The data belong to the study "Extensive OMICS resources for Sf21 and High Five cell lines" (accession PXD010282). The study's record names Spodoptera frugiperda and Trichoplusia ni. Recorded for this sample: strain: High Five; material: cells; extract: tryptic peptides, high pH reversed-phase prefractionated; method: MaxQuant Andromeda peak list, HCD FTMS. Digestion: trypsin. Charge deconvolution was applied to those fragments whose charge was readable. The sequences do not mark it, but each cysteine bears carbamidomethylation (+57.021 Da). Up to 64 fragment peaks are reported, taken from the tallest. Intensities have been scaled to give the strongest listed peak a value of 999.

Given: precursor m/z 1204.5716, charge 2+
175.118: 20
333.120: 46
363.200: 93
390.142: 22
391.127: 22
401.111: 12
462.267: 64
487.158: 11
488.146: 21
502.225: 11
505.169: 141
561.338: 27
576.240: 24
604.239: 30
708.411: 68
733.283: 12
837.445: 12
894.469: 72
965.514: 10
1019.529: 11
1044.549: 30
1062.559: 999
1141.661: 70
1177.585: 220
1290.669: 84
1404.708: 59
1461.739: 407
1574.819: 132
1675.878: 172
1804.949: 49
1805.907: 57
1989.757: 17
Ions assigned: y1 (175.118), y3 (363.200), y4 (462.267), y5 (561.338), y6 (708.411), y7 (837.445), y8 (894.469), y9 (965.514), y10 (1062.559), y11 (1177.585), y12 (1290.669), y13 (1404.708), y14 (1461.739), y15 (1574.819), y16 (1675.878), b2 (333.120), b3 (390.142), b4 (505.169), b5 (604.239), b6 (733.283), y10-H2O (1044.549), b4-H2O (487.158), b4-NH3 (488.146), a5 (576.240), internal W(+31.99)GD (391.127)
Suggested sequence: NW(+31.99)GDVETLGNLDPAGEFVVSTR
Probability correct: 90%
Elemental formula: C104H158N28O38 | Calculated monoisotopic mass: 2407.1292 Da | Backbone bonds with an ion: 19 of 21 | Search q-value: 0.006 | Order not shown by the fragments: N1-W2, S20-T21